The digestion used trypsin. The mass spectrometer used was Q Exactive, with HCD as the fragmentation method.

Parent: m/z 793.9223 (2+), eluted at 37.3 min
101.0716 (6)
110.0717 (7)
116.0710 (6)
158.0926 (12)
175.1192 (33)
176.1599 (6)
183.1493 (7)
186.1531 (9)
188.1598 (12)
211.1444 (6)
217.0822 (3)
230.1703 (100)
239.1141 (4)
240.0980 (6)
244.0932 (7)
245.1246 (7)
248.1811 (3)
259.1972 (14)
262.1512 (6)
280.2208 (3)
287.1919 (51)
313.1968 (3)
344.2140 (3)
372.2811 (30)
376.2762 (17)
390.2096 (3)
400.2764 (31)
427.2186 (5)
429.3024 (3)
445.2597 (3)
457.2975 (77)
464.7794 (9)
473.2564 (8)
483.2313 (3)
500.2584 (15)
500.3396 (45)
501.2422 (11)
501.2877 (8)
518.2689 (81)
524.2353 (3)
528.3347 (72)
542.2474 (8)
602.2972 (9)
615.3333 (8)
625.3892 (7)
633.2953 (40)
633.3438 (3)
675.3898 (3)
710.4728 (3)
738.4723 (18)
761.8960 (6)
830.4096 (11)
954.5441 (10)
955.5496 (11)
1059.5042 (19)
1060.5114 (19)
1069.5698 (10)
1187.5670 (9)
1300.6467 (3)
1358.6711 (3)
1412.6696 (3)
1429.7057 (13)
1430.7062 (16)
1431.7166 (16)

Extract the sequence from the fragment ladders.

The neutral mass of the precursor (m/z 793.9223, 2+) is 1585.830 Da.

In the y series, reading runs from the C-terminus and begins at water plus a proton (19.018):
y1 175.1192: +156.1014 = R
y2 262.1512: +87.0320 = S
y3 390.2096: +128.0584 = Q
y4 518.2689: +128.0593 = Q
y5 633.2953: +115.0264 = D
y? 1059.5042: +426.2089 = an open gap
y? 1187.5670: +128.0628 = possibly Q, or A + G
y? 1300.6467: +113.0797 = L/I
The last y ion falls 286.19 short of MH+, which corresponds to G with the terminal +229.16

b ions read from the N-terminal end; the starting point is a proton (1.007):
b1 287.1919: +286.1846 = G with the terminal +229.16
b2 400.2764: +113.0845 = L/I
b3 457.2975: +57.0211 = G
b4 528.3347: +71.0372 = A
b5 625.3892: +97.0545 = P
b6 738.4723: +113.0831 = L/I
b8 954.5441: +216.0718 = possibly D + T, or E + S
b9 1069.5698: +115.0257 = D

That gives (+229.16)-GLGAPL[216.0718 Da]DQQSR; these steps do not settle the rest. L = Leu or Ile.

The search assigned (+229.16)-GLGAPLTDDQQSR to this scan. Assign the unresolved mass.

216.0718 Da is TD, whose residues add up to 216.075.
The whole peptide comes to 1585.826 Da, against 1585.830 measured.

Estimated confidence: confident
Fragment annotation: 101.0716 -> Imm-Q; 158.0926 -> y1-NH3; 175.1192 -> y1; 183.1493 -> internal PL-CO; 211.1444 -> internal PL; 217.0822 -> internal TD; 230.1703 -> tag ion; 244.0932 -> internal DQ; 245.1246 -> y2-NH3; 259.1972 -> a1; 262.1512 -> y2; 287.1919 -> b1; 372.2811 -> a2; 390.2096 -> y3; 400.2764 -> b2; 427.2186 -> internal PLTD; 429.3024 -> a3; 457.2975 -> b3; 500.2584 -> y4-H2O; 500.3396 -> a4; 501.2422 -> y4-NH3; 518.2689 -> y4; 528.3347 -> b4; 542.2474 -> internal PLTDD; 625.3892 -> b5; 633.2953 -> y5; 710.4728 -> a6; 738.4723 -> b6; 954.5441 -> b8; 955.5496 -> b8 iso1; 1059.5042 -> y9; 1060.5114 -> y9 iso1; 1069.5698 -> b9; 1187.5670 -> y11; 1300.6467 -> y12